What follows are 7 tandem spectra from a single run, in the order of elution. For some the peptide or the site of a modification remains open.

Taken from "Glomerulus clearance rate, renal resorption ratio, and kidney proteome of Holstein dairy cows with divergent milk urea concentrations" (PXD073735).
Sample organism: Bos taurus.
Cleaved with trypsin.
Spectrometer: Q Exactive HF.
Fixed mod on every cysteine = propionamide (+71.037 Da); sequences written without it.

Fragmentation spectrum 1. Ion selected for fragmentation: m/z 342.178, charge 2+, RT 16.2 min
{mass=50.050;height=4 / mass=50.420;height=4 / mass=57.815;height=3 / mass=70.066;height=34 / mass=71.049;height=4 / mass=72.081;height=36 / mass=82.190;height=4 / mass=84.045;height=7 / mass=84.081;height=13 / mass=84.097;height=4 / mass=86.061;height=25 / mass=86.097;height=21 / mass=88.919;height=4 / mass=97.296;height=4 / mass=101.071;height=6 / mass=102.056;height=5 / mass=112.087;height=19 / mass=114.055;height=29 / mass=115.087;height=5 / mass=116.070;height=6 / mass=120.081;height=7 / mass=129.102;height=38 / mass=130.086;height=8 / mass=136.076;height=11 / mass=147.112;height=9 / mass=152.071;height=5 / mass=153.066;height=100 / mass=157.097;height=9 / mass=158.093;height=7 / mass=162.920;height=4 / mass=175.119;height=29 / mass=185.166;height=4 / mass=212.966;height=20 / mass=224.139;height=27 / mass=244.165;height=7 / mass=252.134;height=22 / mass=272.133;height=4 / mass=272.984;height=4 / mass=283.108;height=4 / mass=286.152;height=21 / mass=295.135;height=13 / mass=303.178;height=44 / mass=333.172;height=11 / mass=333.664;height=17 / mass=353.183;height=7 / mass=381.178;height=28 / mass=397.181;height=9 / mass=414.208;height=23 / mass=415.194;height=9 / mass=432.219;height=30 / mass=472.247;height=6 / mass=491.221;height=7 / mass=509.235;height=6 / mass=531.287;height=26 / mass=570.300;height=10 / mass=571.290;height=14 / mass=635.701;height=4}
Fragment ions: none
Leading candidate: no confident match

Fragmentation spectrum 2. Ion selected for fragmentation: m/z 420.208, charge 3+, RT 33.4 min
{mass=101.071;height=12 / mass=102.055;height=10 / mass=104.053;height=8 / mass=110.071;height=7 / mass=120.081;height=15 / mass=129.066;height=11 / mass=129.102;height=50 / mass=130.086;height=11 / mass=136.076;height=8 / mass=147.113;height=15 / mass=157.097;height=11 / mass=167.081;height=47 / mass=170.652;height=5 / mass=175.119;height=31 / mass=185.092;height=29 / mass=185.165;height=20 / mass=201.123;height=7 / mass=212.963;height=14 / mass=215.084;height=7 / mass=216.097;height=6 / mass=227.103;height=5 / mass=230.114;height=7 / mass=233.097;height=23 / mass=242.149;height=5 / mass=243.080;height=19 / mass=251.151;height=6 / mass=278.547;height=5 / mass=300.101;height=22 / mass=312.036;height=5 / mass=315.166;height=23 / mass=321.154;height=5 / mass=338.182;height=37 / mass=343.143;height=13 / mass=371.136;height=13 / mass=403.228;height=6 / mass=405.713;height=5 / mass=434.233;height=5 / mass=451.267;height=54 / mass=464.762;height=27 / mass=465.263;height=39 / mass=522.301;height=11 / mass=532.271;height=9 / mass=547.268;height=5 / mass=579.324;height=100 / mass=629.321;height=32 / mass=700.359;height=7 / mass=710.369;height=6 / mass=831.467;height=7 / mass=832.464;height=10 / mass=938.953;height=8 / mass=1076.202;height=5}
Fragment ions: none
Leading candidate: not identified

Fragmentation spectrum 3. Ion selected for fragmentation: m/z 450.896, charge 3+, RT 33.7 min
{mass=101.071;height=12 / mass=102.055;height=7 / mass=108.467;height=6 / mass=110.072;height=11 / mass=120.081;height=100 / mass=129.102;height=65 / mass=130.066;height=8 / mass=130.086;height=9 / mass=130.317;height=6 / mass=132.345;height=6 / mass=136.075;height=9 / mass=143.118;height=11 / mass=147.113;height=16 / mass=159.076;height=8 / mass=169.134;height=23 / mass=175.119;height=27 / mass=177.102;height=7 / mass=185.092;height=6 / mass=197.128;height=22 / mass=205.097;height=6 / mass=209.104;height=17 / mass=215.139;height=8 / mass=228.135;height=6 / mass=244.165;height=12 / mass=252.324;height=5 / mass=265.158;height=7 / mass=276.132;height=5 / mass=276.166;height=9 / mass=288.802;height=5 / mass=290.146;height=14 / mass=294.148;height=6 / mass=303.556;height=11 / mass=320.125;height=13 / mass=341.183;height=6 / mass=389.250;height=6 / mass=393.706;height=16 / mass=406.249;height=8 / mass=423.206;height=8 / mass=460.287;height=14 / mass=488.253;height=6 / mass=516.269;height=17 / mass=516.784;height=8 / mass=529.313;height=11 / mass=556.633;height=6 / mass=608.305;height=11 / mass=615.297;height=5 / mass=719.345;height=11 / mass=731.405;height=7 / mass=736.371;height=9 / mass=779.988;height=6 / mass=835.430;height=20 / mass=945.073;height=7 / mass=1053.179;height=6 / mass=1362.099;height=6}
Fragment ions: none
Leading candidate: not identified

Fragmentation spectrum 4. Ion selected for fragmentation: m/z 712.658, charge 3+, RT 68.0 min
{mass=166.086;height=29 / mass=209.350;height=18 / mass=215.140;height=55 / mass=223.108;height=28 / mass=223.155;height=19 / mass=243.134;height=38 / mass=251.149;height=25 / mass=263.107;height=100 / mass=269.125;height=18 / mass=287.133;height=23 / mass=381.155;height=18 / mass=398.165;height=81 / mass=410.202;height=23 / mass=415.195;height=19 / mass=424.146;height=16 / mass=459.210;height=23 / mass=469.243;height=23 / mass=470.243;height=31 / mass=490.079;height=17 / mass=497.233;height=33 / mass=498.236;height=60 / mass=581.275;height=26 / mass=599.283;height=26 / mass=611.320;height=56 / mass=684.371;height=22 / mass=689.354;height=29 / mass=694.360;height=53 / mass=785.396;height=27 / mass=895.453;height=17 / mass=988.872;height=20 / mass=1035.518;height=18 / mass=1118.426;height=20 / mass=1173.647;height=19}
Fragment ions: none
Leading candidate: no reliable match

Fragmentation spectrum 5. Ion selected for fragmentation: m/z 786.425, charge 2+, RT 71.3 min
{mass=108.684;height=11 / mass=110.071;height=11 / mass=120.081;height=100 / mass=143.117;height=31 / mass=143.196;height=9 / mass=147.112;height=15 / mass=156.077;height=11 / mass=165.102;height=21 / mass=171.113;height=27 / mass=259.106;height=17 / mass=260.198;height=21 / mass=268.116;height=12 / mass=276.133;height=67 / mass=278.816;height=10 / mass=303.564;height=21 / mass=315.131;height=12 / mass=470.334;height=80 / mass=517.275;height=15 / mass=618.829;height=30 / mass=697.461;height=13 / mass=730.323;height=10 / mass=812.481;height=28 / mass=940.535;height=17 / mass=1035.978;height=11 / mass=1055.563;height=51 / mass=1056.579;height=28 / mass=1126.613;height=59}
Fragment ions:
147.11  y1
260.20  y2
940.54  y8
1055.56  y9
517.28  b5
120.08  imm. F
Leading candidate: AAQFVDLLGYFSLK
Assignment confidence: possible

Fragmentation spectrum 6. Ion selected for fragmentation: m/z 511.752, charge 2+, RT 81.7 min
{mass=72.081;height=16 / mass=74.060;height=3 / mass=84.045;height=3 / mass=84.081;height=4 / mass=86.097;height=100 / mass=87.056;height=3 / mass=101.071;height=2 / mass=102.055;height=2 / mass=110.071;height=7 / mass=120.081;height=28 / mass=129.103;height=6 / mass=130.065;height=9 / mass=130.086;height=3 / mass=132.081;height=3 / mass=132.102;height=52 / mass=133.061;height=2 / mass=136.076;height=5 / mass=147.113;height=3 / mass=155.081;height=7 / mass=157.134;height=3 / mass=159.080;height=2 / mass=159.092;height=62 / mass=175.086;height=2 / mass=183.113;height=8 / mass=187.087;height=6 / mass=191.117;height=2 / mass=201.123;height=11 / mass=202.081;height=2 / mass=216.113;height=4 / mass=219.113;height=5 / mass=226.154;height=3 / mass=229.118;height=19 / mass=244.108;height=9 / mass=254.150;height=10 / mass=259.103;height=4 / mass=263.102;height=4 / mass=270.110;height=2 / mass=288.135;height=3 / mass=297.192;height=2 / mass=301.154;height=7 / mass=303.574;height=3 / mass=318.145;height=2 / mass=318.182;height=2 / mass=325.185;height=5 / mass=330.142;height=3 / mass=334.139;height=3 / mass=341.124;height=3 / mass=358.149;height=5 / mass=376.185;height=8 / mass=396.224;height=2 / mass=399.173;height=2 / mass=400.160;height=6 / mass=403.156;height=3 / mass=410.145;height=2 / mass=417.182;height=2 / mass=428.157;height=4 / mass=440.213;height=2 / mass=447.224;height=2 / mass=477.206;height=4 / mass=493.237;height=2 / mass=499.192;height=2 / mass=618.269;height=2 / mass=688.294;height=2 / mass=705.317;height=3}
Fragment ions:
132.10  y1
318.18  y2
229.12  b2
376.19  b3
447.22  b4
705.32  b7
688.29  b7-NH3
201.12  a2
191.12  FA-CO internal
202.08  SN internal
216.11  GW-CO internal
219.11  FA internal
244.11  GW internal
259.10  SNG internal
263.10  DF internal
330.14  ASNG internal
334.14  DFA internal
358.15  NGW internal
86.10  imm. L/I
87.06  imm. N
120.08  imm. F
159.09  imm. W
Leading candidate: LDFASNGWL
Assignment confidence: possible

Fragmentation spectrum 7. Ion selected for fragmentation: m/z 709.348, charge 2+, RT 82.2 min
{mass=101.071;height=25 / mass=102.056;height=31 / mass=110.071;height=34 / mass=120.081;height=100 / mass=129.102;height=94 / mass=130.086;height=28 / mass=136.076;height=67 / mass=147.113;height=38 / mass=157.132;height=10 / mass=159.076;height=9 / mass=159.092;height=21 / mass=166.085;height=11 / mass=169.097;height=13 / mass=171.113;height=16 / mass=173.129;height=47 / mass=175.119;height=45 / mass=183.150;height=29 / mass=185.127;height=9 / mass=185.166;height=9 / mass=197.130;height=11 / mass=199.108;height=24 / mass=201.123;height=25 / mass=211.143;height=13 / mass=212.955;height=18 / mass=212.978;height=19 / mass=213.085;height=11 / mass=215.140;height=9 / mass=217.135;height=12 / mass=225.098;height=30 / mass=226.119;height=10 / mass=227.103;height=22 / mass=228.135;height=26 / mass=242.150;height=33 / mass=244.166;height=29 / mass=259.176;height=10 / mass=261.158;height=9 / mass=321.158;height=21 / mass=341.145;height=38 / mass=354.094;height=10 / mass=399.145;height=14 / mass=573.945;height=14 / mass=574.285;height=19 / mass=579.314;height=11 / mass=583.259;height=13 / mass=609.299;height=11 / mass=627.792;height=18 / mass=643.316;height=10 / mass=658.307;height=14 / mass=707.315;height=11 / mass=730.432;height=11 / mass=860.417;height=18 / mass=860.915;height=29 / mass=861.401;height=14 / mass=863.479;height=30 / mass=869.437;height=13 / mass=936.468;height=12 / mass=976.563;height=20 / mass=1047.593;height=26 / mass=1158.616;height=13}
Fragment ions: none
Leading candidate: no peptide assigned